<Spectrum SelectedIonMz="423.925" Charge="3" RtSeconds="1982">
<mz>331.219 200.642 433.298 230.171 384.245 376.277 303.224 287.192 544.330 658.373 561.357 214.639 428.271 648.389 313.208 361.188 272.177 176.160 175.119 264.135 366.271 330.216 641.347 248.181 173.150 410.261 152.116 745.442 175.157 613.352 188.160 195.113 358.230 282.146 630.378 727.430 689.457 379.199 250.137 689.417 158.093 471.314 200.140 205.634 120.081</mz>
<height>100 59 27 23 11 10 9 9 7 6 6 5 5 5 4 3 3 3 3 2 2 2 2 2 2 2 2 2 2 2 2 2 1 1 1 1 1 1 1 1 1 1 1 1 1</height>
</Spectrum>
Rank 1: [+229.1629]-TPPPSQGK[+229.1629]
Reliability: 0.99
Not ruled out: none found
Molecular formula: C51[13C]8H98N12[15N]2O16
Theoretical neutral mass: 1268.7494 Da
Intensity explained: 61%
Backbone bonds with an ion: 7 of 7
From protein: Myelin basic protein (Mbp, P04370)
Organism: Mus musculus
Precursor neutral mass: 1268.753 Da
Order not fixed by the main ion series: none
Peaks accounted for:
195.113  internal PP
230.171  tag ion
264.135  internal PPS-H2O
282.146  internal PPS
303.224  a1
331.219  b1
376.277  y1
379.199  internal PPPS
410.261  b2-H2O
428.271  b2
433.298  y2
544.330  y3-NH3
561.357  y3
630.378  y4-H2O
648.389  y4
727.430  y5-H2O
745.442  y5

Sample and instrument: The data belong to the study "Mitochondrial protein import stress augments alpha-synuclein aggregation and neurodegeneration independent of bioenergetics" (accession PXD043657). The material is from Mus musculus. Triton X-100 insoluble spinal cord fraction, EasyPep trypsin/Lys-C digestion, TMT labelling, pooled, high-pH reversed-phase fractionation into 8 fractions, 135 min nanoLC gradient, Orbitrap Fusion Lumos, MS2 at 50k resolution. Recorded for this sample: material: spinal cord, Triton X-100 insoluble fraction; extract: 0.5% Triton X-100 insoluble fraction. Digestion enzyme: trypsin. MS used: Orbitrap Fusion Lumos.